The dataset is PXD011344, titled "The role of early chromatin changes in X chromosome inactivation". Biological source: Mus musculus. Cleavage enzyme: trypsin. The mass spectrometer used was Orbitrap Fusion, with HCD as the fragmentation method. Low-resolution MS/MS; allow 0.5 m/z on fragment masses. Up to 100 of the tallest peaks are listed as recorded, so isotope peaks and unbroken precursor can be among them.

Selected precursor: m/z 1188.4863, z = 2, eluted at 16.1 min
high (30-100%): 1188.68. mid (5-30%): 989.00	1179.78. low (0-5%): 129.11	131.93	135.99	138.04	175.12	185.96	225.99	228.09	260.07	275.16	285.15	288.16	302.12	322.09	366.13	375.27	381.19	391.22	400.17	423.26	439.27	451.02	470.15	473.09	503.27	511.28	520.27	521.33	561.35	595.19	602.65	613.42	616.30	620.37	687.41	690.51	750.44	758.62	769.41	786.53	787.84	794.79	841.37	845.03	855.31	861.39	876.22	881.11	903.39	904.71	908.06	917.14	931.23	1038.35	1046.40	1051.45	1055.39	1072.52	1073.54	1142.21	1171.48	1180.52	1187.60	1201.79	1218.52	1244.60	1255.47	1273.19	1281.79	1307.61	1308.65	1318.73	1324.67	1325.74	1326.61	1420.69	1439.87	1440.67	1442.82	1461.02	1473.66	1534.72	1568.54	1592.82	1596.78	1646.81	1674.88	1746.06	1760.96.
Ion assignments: 175.12: y1 | 322.09: y2 | 769.41: y5 | 1473.66: y11 | 794.79: y12²⁺ | 881.11: y14²⁺ | 989.00: y16²⁺ | 1046.40: y17²⁺ | 285.15: b2 | 400.17: b3 | 616.30: b5 | 903.39: b8 | 613.42: y9-H2O²⁺ | 1244.60: b11-H2O | 1179.78: p-H2O²⁺ | 135.99: imm Y
First choice: FHDSEGDDTEETEDYRQFR
Assignment confidence: probable, 90%
Molecular formula: C99H138N28O41
Calculated mass: 2374.9574 Da
Bond coverage: 8 of 18
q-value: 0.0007
Protein: Bcl-2-associated transcription factor 1 (Bclaf1, Q8K019)
Position in protein: 392-410
Order not shown by the fragments: F1-H2, S4-E5, G6-D7, T9-D14, Y15-Q17